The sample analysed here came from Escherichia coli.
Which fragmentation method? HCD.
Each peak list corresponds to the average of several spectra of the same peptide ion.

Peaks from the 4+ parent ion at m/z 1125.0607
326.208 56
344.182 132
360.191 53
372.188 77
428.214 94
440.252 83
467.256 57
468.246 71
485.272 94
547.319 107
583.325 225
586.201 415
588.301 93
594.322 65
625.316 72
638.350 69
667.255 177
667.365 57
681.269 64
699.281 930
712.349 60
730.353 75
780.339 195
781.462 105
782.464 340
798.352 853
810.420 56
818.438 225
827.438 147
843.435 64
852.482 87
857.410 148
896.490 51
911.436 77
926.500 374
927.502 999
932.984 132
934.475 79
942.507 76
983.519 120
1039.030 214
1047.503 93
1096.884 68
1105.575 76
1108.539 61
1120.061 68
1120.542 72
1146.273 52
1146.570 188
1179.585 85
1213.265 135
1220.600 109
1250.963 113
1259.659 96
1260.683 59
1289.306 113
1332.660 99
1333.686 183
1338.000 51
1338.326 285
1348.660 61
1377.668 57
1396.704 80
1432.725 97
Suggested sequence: SVANLFDLTTFISSVDRDYLYPN[+0.9840]PGSNIHIVNN[+0.9840]GVDTSALR 55%; alternatively SVANLFDLTTFISSVDRDYLYPN[+0.9840]PGSNIHIVN[+0.9840]NGVDTSALR 25%
Peaks accounted for for the leading candidate: 1338.326 -> y36+++ | 818.438 -> y8 | 1039.030 -> y20++ | 1146.570 -> y11 | 1213.265 -> y33+++ | 932.984 -> y18++ | 1289.306 -> y35+++ | 1250.963 -> y34+++ | 547.319 -> y5 | 1259.659 -> y12 | 485.272 -> b5 | 1047.503 -> y10 | 1179.585 -> y32+++ | 1396.704 -> y13 | 372.188 -> b4 | 730.353 -> b7-NH3 | 1120.542 -> y21++ | 468.246 -> b5-NH3 | 1096.884 -> y30+++ | 843.435 -> b8-NH3 | 1260.683 -> y12 isotope | 467.256 -> b5-H2O